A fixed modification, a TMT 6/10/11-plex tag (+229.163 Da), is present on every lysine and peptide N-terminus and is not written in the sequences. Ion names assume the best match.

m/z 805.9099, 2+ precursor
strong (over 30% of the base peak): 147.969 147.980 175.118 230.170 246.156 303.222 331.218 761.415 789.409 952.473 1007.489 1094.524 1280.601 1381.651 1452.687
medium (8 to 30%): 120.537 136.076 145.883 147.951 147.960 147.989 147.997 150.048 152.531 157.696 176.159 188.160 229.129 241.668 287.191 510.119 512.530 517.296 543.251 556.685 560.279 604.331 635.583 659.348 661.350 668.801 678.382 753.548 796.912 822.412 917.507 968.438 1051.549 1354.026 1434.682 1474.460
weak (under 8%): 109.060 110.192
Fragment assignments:
y1+ +R	175.118
y2+ +A	246.156
y6+	560.279
y7+ +V	659.348
y8+ +Y	822.412
y10+ +GQ	1007.489
y11+ +S	1094.524
y12+ +W	1280.601
b1+ +T	331.218
b2+ +W	517.296
b3+ +S	604.331
b4+ +G	661.350
b5+ +Q	789.409
b6+ +Y	952.473
b7+ +V	1051.549
y2-NH3+	229.129
y6-NH3+	543.251
a1+	303.222
a5+	761.415
p-H2O++	796.912
Y immonium	136.076
intact tag	230.170
Candidates: {"TWSGQYVGGAEAR": "99%"}
PTMs: only the fixed ones | Elemental formula: C68[13C]4H108N19[15N]O22 | Calculated monoisotopic mass: 1609.8052 Da | Error: +0.1 ppm | Matched intensity: 60%

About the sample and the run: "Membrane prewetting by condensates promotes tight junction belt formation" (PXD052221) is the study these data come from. Sample organism: Canis lupus familiaris. Digest: trypsin. Recorded on Orbitrap Fusion Lumos.